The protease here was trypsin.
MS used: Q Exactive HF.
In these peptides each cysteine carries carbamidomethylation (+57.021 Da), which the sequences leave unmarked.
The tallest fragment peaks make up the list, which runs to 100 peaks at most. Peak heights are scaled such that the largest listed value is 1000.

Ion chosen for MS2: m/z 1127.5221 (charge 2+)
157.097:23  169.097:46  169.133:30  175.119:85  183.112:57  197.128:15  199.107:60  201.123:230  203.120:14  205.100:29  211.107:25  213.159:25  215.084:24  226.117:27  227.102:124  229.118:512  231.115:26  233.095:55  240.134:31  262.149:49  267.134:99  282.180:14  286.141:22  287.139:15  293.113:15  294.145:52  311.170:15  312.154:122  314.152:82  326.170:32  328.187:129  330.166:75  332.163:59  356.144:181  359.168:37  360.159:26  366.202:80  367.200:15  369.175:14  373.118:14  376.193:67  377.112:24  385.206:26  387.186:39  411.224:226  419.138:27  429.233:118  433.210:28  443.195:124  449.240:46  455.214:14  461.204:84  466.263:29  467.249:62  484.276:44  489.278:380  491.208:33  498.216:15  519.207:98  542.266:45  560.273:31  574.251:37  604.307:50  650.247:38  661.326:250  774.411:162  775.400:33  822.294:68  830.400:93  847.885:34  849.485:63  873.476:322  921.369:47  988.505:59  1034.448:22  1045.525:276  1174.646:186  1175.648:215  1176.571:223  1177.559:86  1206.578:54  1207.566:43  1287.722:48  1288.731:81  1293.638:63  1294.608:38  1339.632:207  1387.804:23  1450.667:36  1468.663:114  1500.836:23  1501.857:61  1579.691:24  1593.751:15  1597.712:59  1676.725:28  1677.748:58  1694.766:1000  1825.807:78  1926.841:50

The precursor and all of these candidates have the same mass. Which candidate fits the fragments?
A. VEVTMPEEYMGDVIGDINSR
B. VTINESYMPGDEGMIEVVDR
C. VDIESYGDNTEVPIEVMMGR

Choice A, VEVTMPEEYMGDVIGDINSR.

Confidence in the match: near certain
Peak assignments: 1694.766 = y15 | 229.118 = b2 | 489.278 = y4 | 873.476 = y8 | 1045.525 = y10 | 661.326 = y6 | 201.123 = a2 | 411.224 = b4-H2O | 1176.571 = y11 | 1339.632 = y12 | 356.144 = internal PEE | 774.411 = y7 | 328.187 = b3 | 227.102 = internal PE | 312.154 = internal EVT-H2O | 429.233 = b4 | 1468.663 = y13 | 519.207 = internal PEEY | 175.119 = y1 | 461.204 = internal EVTM | 314.152 = internal VTM-H2O | 1825.807 = y16 | 330.166 = internal EVT | 376.193 = y3 | 199.107 = internal PE-CO | 332.163 = internal VTM | 988.505 = y9 | 1597.712 = y14 | 1677.748 = y15-NH3 | 233.095 = internal TM | 1926.841 = y17 | 604.307 = y5 | 262.149 = y2 | 542.266 = b5-H2O | 650.247 = internal PEEYM | 359.168 = y3-NH3 | 1450.667 = y13-H2O | 847.885 = y15++ | 560.273 = b5 | 205.100 = internal TM-CO | 385.206 = internal GDVI | 211.107 = b2-H2O | 213.159 = internal VI | 215.084 = internal TM-H2O | 1579.691 = y14-H2O | 286.141 = internal IGD | 293.113 = internal EY
Further peaks fit a co-eluting peptide: QFCTDVNVLPIDSIYTPIR (2+), giving 849.485 = y7 | 1174.646 = y10 | 1287.722 = y11 | 1500.836 = y13